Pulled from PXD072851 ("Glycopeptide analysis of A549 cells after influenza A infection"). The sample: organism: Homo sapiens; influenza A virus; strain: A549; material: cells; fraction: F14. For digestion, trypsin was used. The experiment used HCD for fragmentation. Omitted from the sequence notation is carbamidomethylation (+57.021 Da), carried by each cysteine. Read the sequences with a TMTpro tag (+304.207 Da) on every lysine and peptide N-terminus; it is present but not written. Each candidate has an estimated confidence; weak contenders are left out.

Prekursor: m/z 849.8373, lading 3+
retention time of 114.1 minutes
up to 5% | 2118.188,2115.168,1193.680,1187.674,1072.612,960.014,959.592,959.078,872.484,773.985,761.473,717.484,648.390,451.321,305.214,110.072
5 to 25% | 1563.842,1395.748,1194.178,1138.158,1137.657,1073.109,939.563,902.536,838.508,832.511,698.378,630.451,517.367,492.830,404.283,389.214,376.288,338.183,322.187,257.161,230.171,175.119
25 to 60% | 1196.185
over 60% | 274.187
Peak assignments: 175.119 y1, 274.187 y2, 389.214 y3, 872.484 y7, 1395.748 y12, 698.378 y12^2+, 1563.842 y14, 1072.612 y19^2+, 404.283 b1, 517.367 b2, 630.451 b3, 492.830 b6^2+, 773.985 b12^2+, 838.508 b13^2+, 902.536 b14^2+, 959.078 b15^2+, 1137.657 b18^2+, 257.161 y2-17, 376.288 a1, 305.214 tag ion, 1073.109 y19^2+ M+1, 1138.158 b18^2+ M+1
Top candidate: VLLPTRPAPPTVEQILEDVR (confidence 99%)
Mods: only the fixed ones
Error: +5.7 ppm
Share of listed intensity explained: 69%
Bonds covered: 12 of 19
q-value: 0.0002
Protein's organism: Homo sapiens
Measured neutral mass: 2546.490 Da
Residues whose order the peaks leave open: P4-R6, P7-A8, P9-V12, L16-E17